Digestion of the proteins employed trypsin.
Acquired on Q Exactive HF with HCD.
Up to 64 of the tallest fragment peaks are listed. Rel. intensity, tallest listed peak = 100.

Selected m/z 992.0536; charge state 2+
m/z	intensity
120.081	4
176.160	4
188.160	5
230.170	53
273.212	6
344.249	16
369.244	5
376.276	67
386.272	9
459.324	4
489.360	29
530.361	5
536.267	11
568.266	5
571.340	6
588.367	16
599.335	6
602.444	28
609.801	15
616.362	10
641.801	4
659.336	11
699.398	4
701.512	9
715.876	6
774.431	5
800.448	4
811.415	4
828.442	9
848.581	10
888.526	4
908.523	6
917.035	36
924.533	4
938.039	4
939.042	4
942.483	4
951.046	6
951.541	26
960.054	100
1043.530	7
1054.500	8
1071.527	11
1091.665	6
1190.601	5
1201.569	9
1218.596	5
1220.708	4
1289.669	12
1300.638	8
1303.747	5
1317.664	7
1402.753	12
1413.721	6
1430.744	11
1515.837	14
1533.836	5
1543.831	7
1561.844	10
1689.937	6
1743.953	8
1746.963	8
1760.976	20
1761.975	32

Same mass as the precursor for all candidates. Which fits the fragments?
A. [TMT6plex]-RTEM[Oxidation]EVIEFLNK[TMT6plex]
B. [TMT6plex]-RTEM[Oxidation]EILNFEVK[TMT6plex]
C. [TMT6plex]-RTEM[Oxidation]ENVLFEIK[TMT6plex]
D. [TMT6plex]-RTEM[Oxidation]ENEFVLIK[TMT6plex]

D ([TMT6plex]-RTEM[Oxidation]ENEFVLIK[TMT6plex]).

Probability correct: 99%
What each peak is: precursor-CH4SO^2 at 960.05; y(1) at 376.28; tag ion at 230.17; y(2) at 489.36; y(3) at 602.44; a(3) at 588.37; b(7)-CH4SO at 1071.53; b(10)-CH4SO at 1430.74; b(3) at 616.36; y(5) at 848.58; b(1) at 386.27; y(4) at 701.51; b(5)-CH4SO at 828.44; b(11)-CH4SO at 1543.83; b(9)-CH4SO at 1317.66; b(3)-NH3 at 599.34; y(7) at 1091.67; b(8)-CH4SO at 1218.60; b(7)^2 at 568.27; y(11)-CH4SO at 1533.84; y(9)-CH4SO at 1303.75; a(2) at 459.32; F immonium at 120.08; b(8)^2 at 641.80; b(4)-CH4SO at 699.40; y(8) at 1220.71; b(6)-CH4SO at 942.48